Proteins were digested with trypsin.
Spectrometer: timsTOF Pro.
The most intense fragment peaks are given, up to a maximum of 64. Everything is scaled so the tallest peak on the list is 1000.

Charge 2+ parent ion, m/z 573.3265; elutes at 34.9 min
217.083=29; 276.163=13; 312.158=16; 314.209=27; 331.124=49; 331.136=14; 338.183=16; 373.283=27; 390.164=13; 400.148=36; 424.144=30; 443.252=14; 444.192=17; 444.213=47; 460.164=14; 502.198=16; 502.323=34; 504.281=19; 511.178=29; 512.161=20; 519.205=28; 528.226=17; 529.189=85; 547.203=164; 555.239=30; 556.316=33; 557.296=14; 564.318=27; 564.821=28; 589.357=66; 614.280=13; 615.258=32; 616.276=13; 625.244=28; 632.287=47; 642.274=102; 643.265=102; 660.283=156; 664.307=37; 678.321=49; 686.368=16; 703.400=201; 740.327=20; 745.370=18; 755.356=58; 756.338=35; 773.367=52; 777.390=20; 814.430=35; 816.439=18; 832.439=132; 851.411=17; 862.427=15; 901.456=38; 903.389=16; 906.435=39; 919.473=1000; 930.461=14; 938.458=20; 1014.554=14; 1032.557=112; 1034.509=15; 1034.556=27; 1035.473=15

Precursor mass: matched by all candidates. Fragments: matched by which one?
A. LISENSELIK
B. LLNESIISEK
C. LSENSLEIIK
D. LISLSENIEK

Answer: A, LISENSELIK.

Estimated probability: 99%
Ion assignments:
217.083 → int SE
314.209 → b3
331.124 → int SEN
373.283 → y3
443.252 → b4
444.213 → int ISEN
502.323 → y4
557.296 → b5
564.318 → parent-H2O(2+)
564.821 → parent-NH3(2+)
589.357 → y5
686.368 → y6-NH3
703.400 → y6
745.370 → a7
755.356 → b7-H2O
756.338 → b7-NH3
773.367 → b7
814.430 → y7-H2O
832.439 → y7
901.456 → y8-H2O
919.473 → y8
1014.554 → y9-H2O
1032.557 → y9